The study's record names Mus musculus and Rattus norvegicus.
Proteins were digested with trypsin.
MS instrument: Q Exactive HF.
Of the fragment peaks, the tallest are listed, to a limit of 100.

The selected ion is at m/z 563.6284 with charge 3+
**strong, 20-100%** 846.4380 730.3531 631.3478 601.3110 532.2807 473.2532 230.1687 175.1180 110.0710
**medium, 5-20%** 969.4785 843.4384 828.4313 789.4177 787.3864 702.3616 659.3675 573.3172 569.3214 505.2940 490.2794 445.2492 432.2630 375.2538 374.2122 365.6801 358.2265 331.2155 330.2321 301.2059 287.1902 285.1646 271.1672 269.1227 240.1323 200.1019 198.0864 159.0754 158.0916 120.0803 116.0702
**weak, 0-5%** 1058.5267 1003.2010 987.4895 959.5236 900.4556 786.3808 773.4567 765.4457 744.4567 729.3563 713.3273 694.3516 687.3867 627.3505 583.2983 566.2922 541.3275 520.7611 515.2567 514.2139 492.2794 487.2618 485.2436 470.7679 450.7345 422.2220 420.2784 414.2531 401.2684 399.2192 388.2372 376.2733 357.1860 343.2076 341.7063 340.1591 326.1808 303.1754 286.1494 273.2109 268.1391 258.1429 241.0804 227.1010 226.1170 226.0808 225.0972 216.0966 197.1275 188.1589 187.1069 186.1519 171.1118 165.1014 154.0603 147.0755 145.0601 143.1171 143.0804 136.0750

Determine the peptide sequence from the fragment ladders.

The 3+ precursor ion, m/z 563.6284, has neutral mass 1687.863 Da.

Starting from water plus a proton (19.018), the y series reads from the C-terminus:
y1 175.1180: +156.1002 = R
y2 303.1754: +128.0574 = Q
y3 374.2122: +71.0368 = A
y4 445.2492: +71.0370 = A
y5 532.2807: +87.0315 = S
y6 631.3478: +99.0671 = V
y8 789.4177: +158.0699 = a gap that fits A + S, or G + T (order open)
y9 846.4380: +57.0203 = G
y10 959.5236: +113.0856 = L/I
From the final y ion to the whole peptide (MH+): 729.35 = a gap that this step does not resolve

b ladder, read from the N-terminal end, beginning with a proton (1.007):
b1 287.1902: +286.1829 = G with the terminal +229.16
b2 358.2265: +71.0363 = A
b3 473.2532: +115.0267 = D
b4 601.3110: +128.0578 = Q
b5 730.3531: +129.0421 = E
b6 843.4384: +113.0853 = L/I
b7 900.4556: +57.0172 = G
b8 987.4895: +87.0339 = S
b9 1058.5267: +71.0372 = A

The spectrum is assigned to (+229.16)-GADQEIGSAVSAAQR, calculated mass 1687.869 Da. These steps cannot tell L from I.

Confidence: 0.99
Fragment matches: internal AA at 143.0804 | internal IG-CO at 143.1171 | internal GS at 145.0601 | y(1)-NH3 at 158.0916 | internal SA at 159.0754 | internal IG at 171.1118 | y(1) at 175.1180 | internal VS at 187.1069 | internal GSA-H2O at 198.0864 | internal AQ at 200.1019 | internal GSA at 216.0966 | whole tag at 230.1687 | internal IGS-H2O at 240.1323 | internal IGS at 258.1429 | y(2)-H2O at 285.1646 | y(2)-NH3 at 286.1494 | b(1) at 287.1902 | y(2) at 303.1754 | a(2) at 330.2321 | y(3)-NH3 at 357.1860 | b(2) at 358.2265 | y(3) at 374.2122 | y(4) at 445.2492 | b(3) at 473.2532 | y(5)-NH3 at 515.2567 | y(5) at 532.2807 | a(4) at 573.3172 | b(4)-H2O at 583.2983 | b(4) at 601.3110 | y(6) at 631.3478 | a(5) at 702.3616 | b(5)-NH3 at 713.3273 | b(5) at 730.3531 | y(8) at 789.4177 | y(9)-H2O at 828.4313 | b(6) at 843.4384 | y(9) at 846.4380 | b(7) at 900.4556 | y(10) at 959.5236 | b(8)-H2O at 969.4785 | b(8) at 987.4895 | b(9) at 1058.5267